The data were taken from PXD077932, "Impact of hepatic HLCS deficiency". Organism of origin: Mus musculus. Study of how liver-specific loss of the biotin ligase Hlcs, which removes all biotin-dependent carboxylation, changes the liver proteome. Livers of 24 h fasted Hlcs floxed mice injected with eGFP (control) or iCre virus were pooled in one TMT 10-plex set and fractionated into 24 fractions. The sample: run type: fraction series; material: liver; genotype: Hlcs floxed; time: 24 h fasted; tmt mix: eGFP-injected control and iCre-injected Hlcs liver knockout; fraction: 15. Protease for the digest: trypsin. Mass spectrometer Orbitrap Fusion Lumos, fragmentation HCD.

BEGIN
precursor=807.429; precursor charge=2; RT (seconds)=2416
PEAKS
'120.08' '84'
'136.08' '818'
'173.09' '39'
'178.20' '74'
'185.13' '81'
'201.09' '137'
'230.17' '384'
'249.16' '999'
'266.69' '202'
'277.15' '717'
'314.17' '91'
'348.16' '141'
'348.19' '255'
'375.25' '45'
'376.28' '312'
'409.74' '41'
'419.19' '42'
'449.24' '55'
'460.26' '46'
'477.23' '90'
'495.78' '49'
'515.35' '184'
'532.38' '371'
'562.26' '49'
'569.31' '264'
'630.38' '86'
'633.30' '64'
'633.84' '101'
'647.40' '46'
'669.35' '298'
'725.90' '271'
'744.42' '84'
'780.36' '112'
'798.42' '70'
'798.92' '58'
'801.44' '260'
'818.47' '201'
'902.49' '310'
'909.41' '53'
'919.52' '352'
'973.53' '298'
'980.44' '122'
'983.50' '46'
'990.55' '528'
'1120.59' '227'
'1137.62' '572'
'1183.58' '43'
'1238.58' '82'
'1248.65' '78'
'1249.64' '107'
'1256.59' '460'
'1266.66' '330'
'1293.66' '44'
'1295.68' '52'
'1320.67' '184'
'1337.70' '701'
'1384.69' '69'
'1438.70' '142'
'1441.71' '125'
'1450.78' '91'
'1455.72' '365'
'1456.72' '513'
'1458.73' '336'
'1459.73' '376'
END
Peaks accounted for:
376.28 → y1 +K(+229.16)
532.38 → y2 +R
647.40 → y3 +D
818.47 → y5 +GN
919.52 → y6 +T
460.26 → y6++
990.55 → y7 +A
495.78 → y7++
1137.62 → y8 +F
569.31 → y8++
1266.66 → y9 +E
633.84 → y9++
1337.70 → y10 +A
669.35 → y10++
1450.78 → y11 +L
725.90 → y11++
277.15 → b2 +YL
348.19 → b3 +A
477.23 → b4 +E
1238.58 → b11
515.35 → y2-NH3
630.38 → y3-NH3
744.42 → y4-NH3
801.44 → y5-NH3
902.49 → y6-NH3
973.53 → y7-NH3
1120.59 → y8-NH3
1248.65 → y9-H2O
1249.64 → y9-NH3
1320.67 → y10-NH3
249.16 → a2
449.24 → a4
798.42 → prec-H2O++
798.92 → prec-NH3++
173.09 → AT internal
185.13 → LA internal
201.09 → AE internal
314.17 → LAE internal
348.16 → AEF internal
419.19 → AEFA internal
120.08 → F immonium
136.08 → Y immonium
230.17 → whole tag
Potential peptides:
1. YLAEFATGNDRK(+229.16) (99%)
Formula: C69[13C]4H113N18[15N]O22
Calculated monoisotopic mass: 1612.8412 Da
Cleavages seen: 10 of 11
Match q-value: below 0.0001
From protein: 14-3-3 protein epsilon (Ywhae, P62259)
Protein positions: 131-142
Taxon: Mus musculus
Observed mass: 1612.843 Da
Residues the ladder does not order: G8-N9